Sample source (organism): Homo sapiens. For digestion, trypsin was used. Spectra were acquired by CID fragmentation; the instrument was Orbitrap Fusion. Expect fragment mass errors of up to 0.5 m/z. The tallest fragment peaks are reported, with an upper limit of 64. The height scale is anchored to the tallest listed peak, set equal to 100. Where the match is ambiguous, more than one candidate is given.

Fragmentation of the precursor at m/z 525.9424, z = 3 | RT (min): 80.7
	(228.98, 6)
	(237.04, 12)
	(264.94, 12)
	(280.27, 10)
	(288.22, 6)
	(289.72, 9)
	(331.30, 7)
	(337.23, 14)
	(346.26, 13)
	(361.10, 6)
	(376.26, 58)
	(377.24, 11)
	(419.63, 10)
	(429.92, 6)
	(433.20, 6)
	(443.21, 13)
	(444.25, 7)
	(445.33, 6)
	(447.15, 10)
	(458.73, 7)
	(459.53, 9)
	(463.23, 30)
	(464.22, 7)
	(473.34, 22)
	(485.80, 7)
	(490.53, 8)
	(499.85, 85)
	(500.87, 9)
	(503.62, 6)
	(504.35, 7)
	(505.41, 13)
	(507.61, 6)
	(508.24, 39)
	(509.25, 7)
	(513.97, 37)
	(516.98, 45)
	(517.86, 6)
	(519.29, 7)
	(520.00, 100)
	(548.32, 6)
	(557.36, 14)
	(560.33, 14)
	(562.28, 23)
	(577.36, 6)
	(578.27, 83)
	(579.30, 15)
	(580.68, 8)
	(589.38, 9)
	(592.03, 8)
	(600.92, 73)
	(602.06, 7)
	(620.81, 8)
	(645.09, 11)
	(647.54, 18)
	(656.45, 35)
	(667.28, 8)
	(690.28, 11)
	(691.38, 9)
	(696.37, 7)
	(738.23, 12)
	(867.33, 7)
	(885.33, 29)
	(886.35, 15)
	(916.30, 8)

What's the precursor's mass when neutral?
It is 1574.805 Da, since (m/z − 1.00728) × 3 gives that value.

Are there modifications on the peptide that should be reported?
Yes, this peptide carries a TMT 6/10/11-plex tag on K12.

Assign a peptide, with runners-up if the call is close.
{"TYATTEAFIDSK(tmt)": "confident, 99%"}

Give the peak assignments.
499.85 b9++
578.27 y3
600.92 b11++
376.26 y1
656.45 y10++
463.23 y2
885.33 b8
886.35 b8 iso1
579.30 y3 iso1
557.36 b10++
346.26 y4++
443.21 b8++
237.04 a2
264.94 b2
738.23 b7
377.24 y1 iso1
691.38 y4
289.72 y3++
667.28 b6
620.81 y9++
464.22 y2 iso1
867.33 b8-H2O
548.32 b10-H2O++